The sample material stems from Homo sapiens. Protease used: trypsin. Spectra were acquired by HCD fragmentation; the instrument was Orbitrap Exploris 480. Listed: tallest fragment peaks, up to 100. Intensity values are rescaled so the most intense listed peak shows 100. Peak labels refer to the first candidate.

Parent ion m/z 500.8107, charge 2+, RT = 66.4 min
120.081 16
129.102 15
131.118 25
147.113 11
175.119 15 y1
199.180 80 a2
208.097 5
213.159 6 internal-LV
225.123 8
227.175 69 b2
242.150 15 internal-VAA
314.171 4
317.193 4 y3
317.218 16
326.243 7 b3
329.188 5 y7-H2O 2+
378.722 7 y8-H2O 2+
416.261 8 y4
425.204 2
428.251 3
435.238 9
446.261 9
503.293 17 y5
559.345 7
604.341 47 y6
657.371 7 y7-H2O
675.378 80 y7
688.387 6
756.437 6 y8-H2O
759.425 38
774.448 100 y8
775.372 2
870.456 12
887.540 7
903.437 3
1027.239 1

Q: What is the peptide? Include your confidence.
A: LLVATSVAAR
Match confidence: 0.99

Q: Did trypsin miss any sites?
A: No missed sites.

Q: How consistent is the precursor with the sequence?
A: The error is -0.8 ppm relative to the theoretical m/z of 500.8111.

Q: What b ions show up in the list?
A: b2 and b3.

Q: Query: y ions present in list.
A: y1, y3, y4, y5, y6, y7 and y8.